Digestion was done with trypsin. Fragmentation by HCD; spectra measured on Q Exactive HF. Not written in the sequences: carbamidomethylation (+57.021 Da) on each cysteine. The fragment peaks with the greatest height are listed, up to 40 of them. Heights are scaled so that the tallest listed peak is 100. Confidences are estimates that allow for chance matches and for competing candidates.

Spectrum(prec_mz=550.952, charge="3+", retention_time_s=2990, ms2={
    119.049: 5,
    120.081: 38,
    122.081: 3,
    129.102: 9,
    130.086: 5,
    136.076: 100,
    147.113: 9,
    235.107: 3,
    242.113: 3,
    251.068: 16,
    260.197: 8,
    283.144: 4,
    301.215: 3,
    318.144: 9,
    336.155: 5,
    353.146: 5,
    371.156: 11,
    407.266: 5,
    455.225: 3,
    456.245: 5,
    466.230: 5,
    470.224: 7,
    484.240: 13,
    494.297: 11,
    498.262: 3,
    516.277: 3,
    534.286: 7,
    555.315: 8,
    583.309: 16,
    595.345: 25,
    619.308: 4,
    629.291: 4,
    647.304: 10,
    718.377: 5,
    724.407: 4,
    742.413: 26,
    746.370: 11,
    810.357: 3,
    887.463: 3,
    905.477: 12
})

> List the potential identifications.
VPGSELYYFTSFLK - 0.99

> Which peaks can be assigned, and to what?
136.08 [immonium Y] | 120.08 [immonium F] | 742.41 [y6] | 595.35 [y5] | 583.31 [b6] | 484.24 [int. PGSEL] | 905.48 [y7] | 494.30 [y4] | 371.16 [int. PGSE] | 746.37 [b7] | 647.30 [int. PGSELY] | 318.14 [int. FTS-H2O] | 129.10 [y1-H2O] | 147.11 [y1] | 260.20 [y2] | 555.32 [a6] | 470.22 [b5] | 718.38 [a7] | 336.16 [int. FTS] | 130.09 [y1-NH3] | 407.27 [y3] | 724.41 [y6-H2O] | 242.11 [int. PGS] | 887.46 [y7-H2O] | 235.11 [int. SF]